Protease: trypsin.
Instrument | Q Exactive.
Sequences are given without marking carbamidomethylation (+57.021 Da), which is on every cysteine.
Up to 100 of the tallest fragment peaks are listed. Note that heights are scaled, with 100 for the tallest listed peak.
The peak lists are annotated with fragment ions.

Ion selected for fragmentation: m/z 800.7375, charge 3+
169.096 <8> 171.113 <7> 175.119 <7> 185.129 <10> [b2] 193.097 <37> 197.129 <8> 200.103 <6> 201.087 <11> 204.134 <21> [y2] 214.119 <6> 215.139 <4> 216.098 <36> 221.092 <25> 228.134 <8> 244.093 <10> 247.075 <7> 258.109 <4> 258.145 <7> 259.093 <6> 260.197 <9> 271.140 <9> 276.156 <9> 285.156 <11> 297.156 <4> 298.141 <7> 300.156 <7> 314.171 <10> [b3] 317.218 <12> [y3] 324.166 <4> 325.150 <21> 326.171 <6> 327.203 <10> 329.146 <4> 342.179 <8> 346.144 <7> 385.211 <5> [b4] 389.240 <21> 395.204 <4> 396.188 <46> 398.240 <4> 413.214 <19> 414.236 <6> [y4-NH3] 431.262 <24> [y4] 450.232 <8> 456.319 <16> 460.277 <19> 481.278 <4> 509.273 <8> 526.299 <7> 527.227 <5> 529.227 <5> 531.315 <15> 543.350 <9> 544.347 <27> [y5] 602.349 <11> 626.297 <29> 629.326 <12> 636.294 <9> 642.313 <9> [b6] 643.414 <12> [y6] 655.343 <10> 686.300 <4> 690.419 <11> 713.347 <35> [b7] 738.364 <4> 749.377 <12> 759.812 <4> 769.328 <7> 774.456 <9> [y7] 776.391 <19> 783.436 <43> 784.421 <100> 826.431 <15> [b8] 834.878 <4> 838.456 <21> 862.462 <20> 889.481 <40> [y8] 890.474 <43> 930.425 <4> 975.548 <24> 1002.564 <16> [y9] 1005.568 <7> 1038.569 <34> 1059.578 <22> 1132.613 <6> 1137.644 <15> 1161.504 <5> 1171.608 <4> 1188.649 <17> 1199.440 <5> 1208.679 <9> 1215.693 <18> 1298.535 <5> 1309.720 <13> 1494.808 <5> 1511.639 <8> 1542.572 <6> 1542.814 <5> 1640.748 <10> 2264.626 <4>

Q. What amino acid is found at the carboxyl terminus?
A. Lysine [K].

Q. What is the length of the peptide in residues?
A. 23 residues in total.

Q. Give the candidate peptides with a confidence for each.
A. LAEAEQAIADGAEEIDMVINIGK (0.99)
Likely also present: SQVFSTAADGQTAVSIHVLQGER, 3+, precursor 801.07. Ions: 175.119 (y1), 216.098 (b2), 838.456 (y7), 1038.569 (y9), 1137.644 (y10), 1208.679 (y11), 1309.720 (y12), 1494.808 (y14)